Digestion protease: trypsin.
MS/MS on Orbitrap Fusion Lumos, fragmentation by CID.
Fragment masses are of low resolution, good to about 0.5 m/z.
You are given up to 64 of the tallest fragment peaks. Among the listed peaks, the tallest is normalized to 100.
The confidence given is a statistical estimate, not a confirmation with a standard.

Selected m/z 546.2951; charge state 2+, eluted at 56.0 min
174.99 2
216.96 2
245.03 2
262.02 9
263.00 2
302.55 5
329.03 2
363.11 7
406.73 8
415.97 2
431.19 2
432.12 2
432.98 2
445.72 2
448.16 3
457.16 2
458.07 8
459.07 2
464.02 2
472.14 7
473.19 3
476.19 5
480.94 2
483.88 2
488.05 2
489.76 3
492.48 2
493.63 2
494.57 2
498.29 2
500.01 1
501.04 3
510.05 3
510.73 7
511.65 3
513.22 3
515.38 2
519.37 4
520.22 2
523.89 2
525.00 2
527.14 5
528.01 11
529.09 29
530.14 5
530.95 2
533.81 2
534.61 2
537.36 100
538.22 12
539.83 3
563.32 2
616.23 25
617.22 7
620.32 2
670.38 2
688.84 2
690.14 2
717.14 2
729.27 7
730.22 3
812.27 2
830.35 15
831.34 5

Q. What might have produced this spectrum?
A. FNTLSGPSLR (99%)

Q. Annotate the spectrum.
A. 174.99 y1 | 262.02 b2 | 363.11 b3 | 448.16 a4 | 458.07 b4-18 | 472.14 y4 | 476.19 b4 | 529.09 y5 | 530.14 y5+i | 537.36 precursor-18(2+) | 563.32 b5 | 616.23 y6 | 617.22 y6+i | 729.27 y7 | 730.22 y7+i | 830.35 y8 | 831.34 y8+i

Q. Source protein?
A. Uncharacterized protein (PMACD_LOCUS10256, A0A821UDV4, Pieris macdunnoughi), residues 93 to 102.